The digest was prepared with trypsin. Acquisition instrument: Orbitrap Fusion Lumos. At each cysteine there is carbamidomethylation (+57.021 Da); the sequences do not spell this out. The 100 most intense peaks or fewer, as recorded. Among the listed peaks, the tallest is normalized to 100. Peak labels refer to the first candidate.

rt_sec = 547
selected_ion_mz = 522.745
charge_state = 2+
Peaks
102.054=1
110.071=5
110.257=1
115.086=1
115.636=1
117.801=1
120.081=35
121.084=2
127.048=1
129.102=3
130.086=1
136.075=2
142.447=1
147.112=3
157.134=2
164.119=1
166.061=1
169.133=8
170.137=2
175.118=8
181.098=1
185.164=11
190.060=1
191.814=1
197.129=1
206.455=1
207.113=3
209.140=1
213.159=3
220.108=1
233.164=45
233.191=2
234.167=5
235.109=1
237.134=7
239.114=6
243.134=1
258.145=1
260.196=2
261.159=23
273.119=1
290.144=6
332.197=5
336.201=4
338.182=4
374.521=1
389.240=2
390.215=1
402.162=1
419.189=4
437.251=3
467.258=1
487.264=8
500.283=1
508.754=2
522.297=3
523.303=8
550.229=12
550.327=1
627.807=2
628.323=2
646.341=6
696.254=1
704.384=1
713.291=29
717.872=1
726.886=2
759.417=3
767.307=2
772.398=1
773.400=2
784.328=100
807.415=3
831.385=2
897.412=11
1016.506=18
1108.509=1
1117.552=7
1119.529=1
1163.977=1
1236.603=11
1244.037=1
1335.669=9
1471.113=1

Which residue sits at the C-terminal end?
Arginine (R)

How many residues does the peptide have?
The peptide has 8 residues.

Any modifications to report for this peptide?
Nope.

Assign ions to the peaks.
175.118 y1+ | 290.144 y2+ | 419.189 y3+ | 550.229 y4+ | 713.291 y5+ | 784.328 y6+ | 897.412 y7+ | 261.159 b2+ | 332.197 b3+ | 273.119 y2-NH3+ | 402.162 y3-NH3+ | 767.307 y6-NH3+ | 233.164 a2+ | 207.113 int AY-CO | 235.109 int AY | 102.054 imm E | 120.081 imm F | 136.075 imm Y | 121.084 imm F iso1 | 234.167 a2+ iso1

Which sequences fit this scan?
FLAYMEDR - 0.99

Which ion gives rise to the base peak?
The identity of the m/z 784.328 peak is y6+: the last 6 residues (AYMEDR), charge 1+.

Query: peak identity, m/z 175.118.
The ion y1+ gives the peak at m/z 175.118; it corresponds to the last residue (R), charge 1+.